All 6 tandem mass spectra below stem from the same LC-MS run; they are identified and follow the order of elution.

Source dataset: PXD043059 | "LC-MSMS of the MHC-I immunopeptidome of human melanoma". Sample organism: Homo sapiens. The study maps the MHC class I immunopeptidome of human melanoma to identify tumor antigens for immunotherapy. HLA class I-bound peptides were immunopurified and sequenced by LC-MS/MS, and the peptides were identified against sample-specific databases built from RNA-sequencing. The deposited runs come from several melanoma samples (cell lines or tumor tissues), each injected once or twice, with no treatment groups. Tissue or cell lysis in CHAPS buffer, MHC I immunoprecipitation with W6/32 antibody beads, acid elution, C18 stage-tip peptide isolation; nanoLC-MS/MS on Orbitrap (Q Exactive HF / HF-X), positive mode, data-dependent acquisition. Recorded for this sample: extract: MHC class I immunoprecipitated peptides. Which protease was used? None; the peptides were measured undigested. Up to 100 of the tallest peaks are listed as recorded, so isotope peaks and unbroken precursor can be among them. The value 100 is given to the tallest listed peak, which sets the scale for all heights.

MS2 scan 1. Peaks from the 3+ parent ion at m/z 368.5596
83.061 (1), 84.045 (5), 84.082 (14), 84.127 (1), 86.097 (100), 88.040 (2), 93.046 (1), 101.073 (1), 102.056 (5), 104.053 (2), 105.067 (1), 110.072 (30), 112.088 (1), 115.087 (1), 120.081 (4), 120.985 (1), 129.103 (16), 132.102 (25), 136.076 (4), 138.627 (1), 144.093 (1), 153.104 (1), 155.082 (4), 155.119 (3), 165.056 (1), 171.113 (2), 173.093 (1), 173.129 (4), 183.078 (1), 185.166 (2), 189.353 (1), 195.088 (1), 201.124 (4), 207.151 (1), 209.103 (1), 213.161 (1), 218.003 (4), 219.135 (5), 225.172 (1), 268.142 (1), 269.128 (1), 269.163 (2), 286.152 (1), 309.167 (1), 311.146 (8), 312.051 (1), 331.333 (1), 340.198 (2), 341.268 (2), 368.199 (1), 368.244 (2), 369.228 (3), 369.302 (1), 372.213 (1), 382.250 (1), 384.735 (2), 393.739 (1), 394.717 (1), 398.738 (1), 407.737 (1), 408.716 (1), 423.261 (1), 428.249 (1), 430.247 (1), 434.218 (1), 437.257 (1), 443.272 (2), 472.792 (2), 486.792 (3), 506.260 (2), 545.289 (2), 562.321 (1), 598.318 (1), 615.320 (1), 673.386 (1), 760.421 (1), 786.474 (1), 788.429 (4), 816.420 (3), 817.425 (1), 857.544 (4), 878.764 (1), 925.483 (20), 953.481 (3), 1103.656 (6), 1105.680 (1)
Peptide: ERMKKLVSI
Assignment confidence: 90%
Close rivals: none in contention
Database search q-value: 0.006
Peak assignments: [(132.102, "y1"), (219.135, "y2"), (286.152, "b2"), (209.103, "b3^2"), (545.289, "b4"), (673.386, "b5"), (786.474, "b6"), (393.739, "b6^2"), (443.272, "b7^2"), (486.792, "b8^2"), (201.124, "y2-18"), (268.142, "b2-18"), (269.128, "b2-17"), (384.735, "b6-18^2"), (102.056, "a1"), (185.166, "internal LV-28"), (213.161, "internal LV"), (84.045, "imm E-18"), (84.082, "imm K-17"), (86.097, "imm L/I"), (104.053, "imm M"), (112.088, "imm R-17")]

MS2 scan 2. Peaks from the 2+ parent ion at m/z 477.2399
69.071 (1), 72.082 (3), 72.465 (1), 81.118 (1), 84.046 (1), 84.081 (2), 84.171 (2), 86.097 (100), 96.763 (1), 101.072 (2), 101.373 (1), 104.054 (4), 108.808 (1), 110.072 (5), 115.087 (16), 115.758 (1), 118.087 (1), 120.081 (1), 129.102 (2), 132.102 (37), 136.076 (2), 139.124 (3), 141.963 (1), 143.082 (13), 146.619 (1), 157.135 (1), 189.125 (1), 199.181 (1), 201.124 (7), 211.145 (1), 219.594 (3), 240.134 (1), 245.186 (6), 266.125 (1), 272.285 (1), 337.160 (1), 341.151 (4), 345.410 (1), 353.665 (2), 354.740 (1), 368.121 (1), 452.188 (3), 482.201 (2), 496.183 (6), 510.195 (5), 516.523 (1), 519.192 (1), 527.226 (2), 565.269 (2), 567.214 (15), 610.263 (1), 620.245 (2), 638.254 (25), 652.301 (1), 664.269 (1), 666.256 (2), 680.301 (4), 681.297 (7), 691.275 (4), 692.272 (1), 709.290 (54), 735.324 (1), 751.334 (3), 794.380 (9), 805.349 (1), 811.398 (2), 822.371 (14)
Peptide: AADDHQALI
Assignment confidence: 90%
Close rivals: none in contention
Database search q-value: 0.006
Peak assignments: [(132.102, "y1"), (245.186, "y2"), (811.398, "y7"), (143.082, "b2"), (510.195, "b5"), (638.254, "b6"), (709.290, "b7"), (822.371, "b8"), (620.245, "b6-18"), (691.275, "b7-18"), (805.349, "b8-17"), (115.087, "a2"), (482.201, "a5"), (681.297, "a7"), (794.380, "a8"), (266.125, "internal HQ"), (337.160, "internal HQA"), (368.121, "internal DDH"), (452.188, "internal DHQA"), (84.046, "imm Q-17"), (86.097, "imm L/I"), (101.072, "imm Q"), (110.072, "imm H"), (692.272, "b7-18+i")]

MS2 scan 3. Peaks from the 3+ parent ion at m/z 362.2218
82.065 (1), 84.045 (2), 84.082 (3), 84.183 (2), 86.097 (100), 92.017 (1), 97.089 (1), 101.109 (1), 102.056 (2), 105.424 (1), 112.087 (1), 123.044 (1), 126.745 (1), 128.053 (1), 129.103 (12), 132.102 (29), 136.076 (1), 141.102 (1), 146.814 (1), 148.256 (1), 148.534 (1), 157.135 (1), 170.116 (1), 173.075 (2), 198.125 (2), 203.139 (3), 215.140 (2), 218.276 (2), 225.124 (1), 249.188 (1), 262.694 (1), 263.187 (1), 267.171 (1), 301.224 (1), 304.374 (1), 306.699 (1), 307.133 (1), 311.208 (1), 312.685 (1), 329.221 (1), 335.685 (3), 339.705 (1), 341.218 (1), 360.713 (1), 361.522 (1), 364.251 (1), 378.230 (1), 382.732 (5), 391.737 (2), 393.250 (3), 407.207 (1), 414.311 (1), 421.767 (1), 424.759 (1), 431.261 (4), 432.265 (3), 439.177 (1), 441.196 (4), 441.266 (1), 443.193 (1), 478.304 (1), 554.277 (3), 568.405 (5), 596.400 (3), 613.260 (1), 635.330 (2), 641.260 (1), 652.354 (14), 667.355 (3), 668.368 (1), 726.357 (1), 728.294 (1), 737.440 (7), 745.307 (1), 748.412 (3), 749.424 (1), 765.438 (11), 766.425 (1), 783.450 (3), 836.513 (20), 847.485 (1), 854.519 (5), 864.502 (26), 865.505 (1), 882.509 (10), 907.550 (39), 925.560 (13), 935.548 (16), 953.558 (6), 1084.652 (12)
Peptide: ELDRRIVAL
Assignment confidence: 85%
Close rivals: none in contention
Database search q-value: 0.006
Peak assignments: [(132.102, "y1"), (203.139, "y2"), (364.251, "y6^2"), (421.767, "y7^2"), (478.304, "y8^2"), (335.685, "b5^2"), (783.450, "b6"), (882.509, "b7"), (953.558, "b8"), (225.124, "b2-18"), (652.354, "b5-18"), (765.438, "b6-18"), (766.425, "b6-17"), (864.502, "b7-18"), (935.548, "b8-18"), (102.056, "a1"), (215.140, "a2"), (854.519, "a7"), (925.560, "a8"), (1084.652, "parent"), (84.045, "imm E-18"), (86.097, "imm L/I"), (112.087, "imm R-17"), (865.505, "b7-18+i")]

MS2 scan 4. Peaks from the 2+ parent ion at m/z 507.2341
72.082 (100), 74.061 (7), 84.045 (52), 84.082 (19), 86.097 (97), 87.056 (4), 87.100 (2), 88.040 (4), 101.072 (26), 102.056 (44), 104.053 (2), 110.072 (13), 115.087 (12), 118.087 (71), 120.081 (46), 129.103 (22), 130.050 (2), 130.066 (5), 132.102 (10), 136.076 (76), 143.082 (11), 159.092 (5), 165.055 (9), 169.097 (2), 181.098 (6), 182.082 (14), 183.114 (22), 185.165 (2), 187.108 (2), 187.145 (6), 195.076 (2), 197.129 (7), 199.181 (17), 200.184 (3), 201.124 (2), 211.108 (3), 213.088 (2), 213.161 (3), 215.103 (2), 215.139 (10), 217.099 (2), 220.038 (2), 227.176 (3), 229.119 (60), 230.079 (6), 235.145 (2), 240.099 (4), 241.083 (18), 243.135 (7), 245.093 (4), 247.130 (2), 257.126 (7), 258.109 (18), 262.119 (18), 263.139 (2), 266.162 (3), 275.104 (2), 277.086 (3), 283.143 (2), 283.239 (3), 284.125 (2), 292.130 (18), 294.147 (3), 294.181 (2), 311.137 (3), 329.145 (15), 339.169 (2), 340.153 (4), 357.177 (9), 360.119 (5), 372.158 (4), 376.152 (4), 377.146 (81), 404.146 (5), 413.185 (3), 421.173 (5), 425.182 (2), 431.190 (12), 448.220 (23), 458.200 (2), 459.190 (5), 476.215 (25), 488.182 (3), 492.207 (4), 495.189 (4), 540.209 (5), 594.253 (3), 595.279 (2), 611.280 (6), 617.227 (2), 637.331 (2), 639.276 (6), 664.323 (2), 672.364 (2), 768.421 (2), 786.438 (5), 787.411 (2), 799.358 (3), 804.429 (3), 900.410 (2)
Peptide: FNDVYQEV
Assignment confidence: 95%
Close rivals: none in contention
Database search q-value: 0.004
Peak assignments: [(118.087, "y1"), (247.130, "y2"), (262.119, "b2"), (377.146, "b3"), (476.215, "b4"), (639.276, "b5"), (229.119, "y2-18"), (357.177, "y3-18"), (245.093, "b2-17"), (360.119, "b3-17"), (458.200, "b4-18"), (459.190, "b4-17"), (448.220, "a4"), (611.280, "a5"), (187.108, "internal DV-28"), (215.103, "internal DV"), (230.079, "internal ND"), (235.145, "internal VY-28"), (240.099, "internal QE-18"), (258.109, "internal QE"), (263.139, "internal VY"), (292.130, "internal YQ"), (329.145, "internal NDV"), (421.173, "internal YQE"), (492.207, "internal NDVY"), (72.082, "imm V"), (84.045, "imm E-18"), (87.056, "imm N"), (88.040, "imm D"), (101.072, "imm Q"), (102.056, "imm E"), (120.081, "imm F"), (136.076, "imm Y")]

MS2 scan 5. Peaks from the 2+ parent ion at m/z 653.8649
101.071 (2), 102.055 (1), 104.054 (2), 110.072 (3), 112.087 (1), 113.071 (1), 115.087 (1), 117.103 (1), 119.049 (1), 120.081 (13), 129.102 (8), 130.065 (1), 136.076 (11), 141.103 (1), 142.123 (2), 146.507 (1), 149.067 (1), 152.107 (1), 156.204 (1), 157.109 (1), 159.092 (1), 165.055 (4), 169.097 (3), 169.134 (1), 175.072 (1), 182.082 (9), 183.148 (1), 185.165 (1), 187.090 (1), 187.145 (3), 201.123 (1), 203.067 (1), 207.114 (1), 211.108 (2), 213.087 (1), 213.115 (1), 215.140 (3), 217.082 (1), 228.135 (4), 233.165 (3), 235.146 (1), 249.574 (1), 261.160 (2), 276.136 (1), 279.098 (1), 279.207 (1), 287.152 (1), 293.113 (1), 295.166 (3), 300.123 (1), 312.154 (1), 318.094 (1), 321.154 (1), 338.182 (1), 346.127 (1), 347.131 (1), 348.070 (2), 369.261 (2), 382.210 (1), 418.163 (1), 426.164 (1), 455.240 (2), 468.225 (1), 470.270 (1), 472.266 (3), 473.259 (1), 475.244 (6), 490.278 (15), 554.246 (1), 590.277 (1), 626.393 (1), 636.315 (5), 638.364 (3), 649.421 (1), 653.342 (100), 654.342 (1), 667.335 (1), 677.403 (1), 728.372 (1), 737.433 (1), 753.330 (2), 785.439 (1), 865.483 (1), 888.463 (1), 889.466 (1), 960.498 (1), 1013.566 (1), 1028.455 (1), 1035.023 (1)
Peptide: VQKNPAVQFLY
Assignment confidence: 95%
Close rivals: none in contention
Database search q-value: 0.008
Peak assignments: [(182.082, "y1"), (295.166, "y2"), (228.135, "b2"), (470.270, "b4"), (638.364, "b6"), (737.433, "b7"), (865.483, "b8"), (211.108, "b2-17"), (382.210, "internal NPAV"), (101.071, "imm Q"), (120.081, "imm F"), (136.076, "imm Y")]

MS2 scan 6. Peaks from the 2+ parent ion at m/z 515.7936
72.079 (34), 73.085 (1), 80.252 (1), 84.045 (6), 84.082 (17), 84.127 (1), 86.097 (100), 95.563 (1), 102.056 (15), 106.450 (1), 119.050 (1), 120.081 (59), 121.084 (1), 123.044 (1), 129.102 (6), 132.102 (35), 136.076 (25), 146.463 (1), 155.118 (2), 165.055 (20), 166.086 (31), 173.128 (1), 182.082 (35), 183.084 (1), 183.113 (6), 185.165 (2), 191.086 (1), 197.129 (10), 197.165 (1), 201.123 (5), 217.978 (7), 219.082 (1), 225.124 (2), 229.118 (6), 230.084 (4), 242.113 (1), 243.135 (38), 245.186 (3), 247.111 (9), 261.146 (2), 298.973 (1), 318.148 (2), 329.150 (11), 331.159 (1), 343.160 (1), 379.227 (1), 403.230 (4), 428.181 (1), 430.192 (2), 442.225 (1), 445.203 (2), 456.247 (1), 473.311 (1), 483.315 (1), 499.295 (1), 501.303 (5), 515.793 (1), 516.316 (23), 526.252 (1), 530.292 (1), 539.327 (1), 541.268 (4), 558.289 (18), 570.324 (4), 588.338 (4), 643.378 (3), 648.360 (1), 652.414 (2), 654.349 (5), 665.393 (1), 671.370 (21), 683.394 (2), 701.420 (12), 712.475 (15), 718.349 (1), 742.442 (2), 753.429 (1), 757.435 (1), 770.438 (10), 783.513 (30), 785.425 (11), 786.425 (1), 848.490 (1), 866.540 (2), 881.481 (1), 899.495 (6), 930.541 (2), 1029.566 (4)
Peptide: KSDNILVEL
Assignment confidence: 95%
Close rivals: none in contention
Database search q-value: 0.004
Peak assignments: [(132.102, "y1"), (261.146, "y2"), (331.159, "b3"), (445.203, "b4"), (558.289, "b5"), (671.370, "b6"), (770.438, "b7"), (899.495, "b8"), (243.135, "y2-18"), (683.394, "y6-17"), (428.181, "b4-17"), (541.268, "b5-17"), (654.349, "b6-17"), (753.429, "b7-17"), (881.481, "b8-18"), (530.292, "a5"), (643.378, "a6"), (742.442, "a7"), (515.793, "parent^2"), (201.123, "internal VE-28"), (229.118, "internal VE"), (343.160, "internal DNI"), (430.192, "internal SDNI"), (456.247, "internal DNIL"), (72.079, "imm V"), (84.045, "imm E-18"), (84.082, "imm K-17"), (86.097, "imm L/I"), (102.056, "imm E")]
Apparently also in the isolation window: VM(ox)APRTLLL [z=2] - y2 245.186, b2 247.111, b3 318.148, y6 712.475, y7 783.513, y8 930.541